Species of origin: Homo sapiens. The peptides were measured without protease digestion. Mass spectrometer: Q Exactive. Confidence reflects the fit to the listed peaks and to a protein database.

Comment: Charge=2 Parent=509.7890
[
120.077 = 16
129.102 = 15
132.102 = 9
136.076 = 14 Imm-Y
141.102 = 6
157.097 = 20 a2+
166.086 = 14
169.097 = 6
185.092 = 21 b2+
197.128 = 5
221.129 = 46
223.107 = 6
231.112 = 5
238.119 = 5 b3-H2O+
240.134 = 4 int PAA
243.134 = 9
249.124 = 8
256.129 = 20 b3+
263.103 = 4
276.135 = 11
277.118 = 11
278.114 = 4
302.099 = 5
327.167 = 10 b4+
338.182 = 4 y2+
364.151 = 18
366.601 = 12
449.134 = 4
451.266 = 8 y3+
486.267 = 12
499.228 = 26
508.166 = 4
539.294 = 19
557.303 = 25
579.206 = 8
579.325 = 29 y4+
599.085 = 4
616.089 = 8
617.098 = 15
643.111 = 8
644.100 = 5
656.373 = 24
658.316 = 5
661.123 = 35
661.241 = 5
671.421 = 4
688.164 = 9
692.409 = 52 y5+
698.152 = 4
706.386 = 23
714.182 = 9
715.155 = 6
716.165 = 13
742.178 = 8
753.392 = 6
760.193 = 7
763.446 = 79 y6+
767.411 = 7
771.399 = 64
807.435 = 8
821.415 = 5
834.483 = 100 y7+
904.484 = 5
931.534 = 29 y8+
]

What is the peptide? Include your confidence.
SPAALQLRY (confidence 99%)